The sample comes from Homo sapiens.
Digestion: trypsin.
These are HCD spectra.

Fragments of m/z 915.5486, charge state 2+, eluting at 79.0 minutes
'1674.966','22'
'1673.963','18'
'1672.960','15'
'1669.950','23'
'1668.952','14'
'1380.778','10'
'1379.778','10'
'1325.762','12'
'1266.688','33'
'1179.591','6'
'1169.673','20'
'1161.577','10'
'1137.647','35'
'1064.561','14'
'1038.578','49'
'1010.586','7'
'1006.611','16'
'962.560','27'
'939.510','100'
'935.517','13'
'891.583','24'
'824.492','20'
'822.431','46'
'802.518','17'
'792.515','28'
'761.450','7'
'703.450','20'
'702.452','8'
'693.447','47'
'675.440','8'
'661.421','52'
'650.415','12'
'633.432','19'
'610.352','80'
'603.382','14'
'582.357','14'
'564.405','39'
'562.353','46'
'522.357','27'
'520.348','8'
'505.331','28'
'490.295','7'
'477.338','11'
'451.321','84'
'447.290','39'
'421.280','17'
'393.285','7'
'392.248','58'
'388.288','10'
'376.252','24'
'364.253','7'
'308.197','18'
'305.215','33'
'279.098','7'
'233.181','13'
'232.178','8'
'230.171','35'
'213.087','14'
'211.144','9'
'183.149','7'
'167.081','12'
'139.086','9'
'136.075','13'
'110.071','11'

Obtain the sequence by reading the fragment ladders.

The precursor ion (m/z 915.5486, charge 2+) has a neutral mass of 1829.083 Da.

With water plus a proton (19.018) as the starting point, the y ladder from the C-terminus reads:
y1 451.321: +432.303 = K(+304.21)
y2 564.405: +113.084 = L/I
y3 693.447: +129.042 = E
y4 792.515: +99.068 = V
y5 891.583: +99.068 = V
y6 1006.611: +115.028 = D
y7 1169.673: +163.062 = Y
y 1325.762: +156.089 = tentatively R, or G + V, order unknown
The whole peptide (MH+) lies 504.33 above the last y ion, matching tentatively L/I + S, or T + V, after taking off the terminal +304.21, order unknown

The b series is read from the N-terminus and starts from a proton (1.007):
b1 392.248: +391.241 = S with the terminal +304.21
b2 505.331: +113.083 = L/I
b3 562.353: +57.022 = G
b4 661.421: +99.068 = V
b5 824.492: +163.071 = Y
b6 939.510: +115.018 = D
b7 1038.578: +99.068 = V
b8 1137.647: +99.069 = V
b9 1266.688: +129.041 = E
b10 1379.778: +113.090 = L/I
Remaining mass between the last b ion and MH+ - H2O: 432.30 = K(+304.21)

The match is the peptide (tmtpro)-SIGVYDVVELK(tmtpro). Its calculated mass is 1829.080 Da. The steps do not tell L from I, so the letters chosen there are not shown by the ladders.

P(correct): 99%
Identified fragments: 136.075 imm. Y | 279.098 internal-YD | 305.215 tag ion | 364.253 a1 | 392.248 b1 | 451.321 y1 | 477.338 a2 | 505.331 b2 | 562.353 b3 | 564.405 y2 | 661.421 b4 | 675.440 y3-H2O | 693.447 y3 | 792.515 y4 | 824.492 b5 | 891.583 y5 | 939.510 b6 | 1006.611 y6 | 1010.586 a7 | 1038.578 b7 | 1137.647 b8 | 1169.673 y7 | 1266.688 b9 | 1325.762 y9 | 1379.778 b10 | 1380.778 b10 13C